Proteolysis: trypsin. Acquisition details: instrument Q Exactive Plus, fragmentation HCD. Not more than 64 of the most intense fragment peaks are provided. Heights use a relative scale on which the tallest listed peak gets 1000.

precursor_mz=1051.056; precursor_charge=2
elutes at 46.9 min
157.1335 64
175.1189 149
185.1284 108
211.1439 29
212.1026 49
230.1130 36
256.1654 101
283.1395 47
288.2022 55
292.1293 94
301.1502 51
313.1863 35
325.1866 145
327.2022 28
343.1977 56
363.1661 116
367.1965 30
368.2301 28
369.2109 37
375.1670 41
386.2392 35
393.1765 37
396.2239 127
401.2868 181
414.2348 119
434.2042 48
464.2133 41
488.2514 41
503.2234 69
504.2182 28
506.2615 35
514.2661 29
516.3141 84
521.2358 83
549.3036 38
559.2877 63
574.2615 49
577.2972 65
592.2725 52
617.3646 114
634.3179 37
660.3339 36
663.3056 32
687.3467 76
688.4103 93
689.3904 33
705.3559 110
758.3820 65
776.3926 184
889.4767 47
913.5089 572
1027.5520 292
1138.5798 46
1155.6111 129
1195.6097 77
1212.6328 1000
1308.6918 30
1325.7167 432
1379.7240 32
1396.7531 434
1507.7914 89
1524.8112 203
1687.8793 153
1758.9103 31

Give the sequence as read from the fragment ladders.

The precursor ion (m/z 1051.056, charge 2+) has a neutral mass of 2100.097 Da.

y ladder, read from the C-terminal end, beginning with water plus a proton (19.018):
y1 175.1189: +156.1011 = R
y2 288.2022: +113.0833 = L/I
y3 401.2868: +113.0846 = L/I
y4 516.3141: +115.0273 = D
y5 617.3646: +101.0505 = T
y ion 913.5089: +296.1443 = a gap, not read here
y ion 1027.5520: +114.0431 = N
y ion 1155.6111: +128.0591 = Q
y ion 1212.6328: +57.0217 = G
y ion 1325.7167: +113.0839 = L/I
y ion 1396.7531: +71.0364 = A
y ion 1524.8112: +128.0581 = Q
y ion 1687.8793: +163.0681 = Y
y ion 1758.9103: +71.0310 = A
Intact peptide (MH+) less the final y ion: 342.19 = a gap, perhaps R + W

The b series goes from the N-terminus, and its starting value is a proton (1.007):
b2 185.1284: +184.1211 = a gap, perhaps A + L/I
b3 256.1654: +71.0370 = A
b4 343.1977: +87.0323 = S
b5 414.2348: +71.0371 = A
b6 577.2972: +163.0624 = Y
b7 705.3559: +128.0587 = Q
b8 776.3926: +71.0367 = A
b9 889.4767: +113.0841 = L/I

Together the steps give <gap 184.1211>ASAYQALGQN<gap 296.1443>TDLLR, with each open stretch written as its mass. L = Leu or Ile.

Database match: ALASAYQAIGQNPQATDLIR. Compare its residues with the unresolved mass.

AL weighs 184.121, for the gap of 184.1211.
PQA weighs 296.148, for the gap of 296.1443.
Whole peptide: calculated 2100.096 Da, measured 2100.097.

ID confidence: 0.99
Assignments:
- a2, 157.1335
- y1, 175.1189
- b2, 185.1284
- int. NP, 212.1026
- int. ASA, 230.1130
- b3, 256.1654
- int. QAT-H2O, 283.1395
- y2, 288.2022
- int. YQ, 292.1293
- int. QAT, 301.1502
- int. QAI, 313.1863
- b4-H2O, 325.1866
- b4, 343.1977
- int. AYQ, 363.1661
- a5, 386.2392
- int. ASAY, 393.1765
- b5-H2O, 396.2239
- y3, 401.2868
- b5, 414.2348
- int. AYQA, 434.2042
- y4, 516.3141
- a6, 549.3036
- b6-H2O, 559.2877
- b6, 577.2972
- y5, 617.3646
- b7-H2O, 687.3467
- b7, 705.3559
- b8-H2O, 758.3820
- b8, 776.3926
- b9, 889.4767
- y8, 913.5089
- y9, 1027.5520
- y10-NH3, 1138.5798
- y10, 1155.6111
- y11-NH3, 1195.6097
- y11, 1212.6328
- y12-NH3, 1308.6918
- y12, 1325.7167
- y13-NH3, 1379.7240
- y13, 1396.7531
- y14-NH3, 1507.7914
- y14, 1524.8112
- y15, 1687.8793
- y16, 1758.9103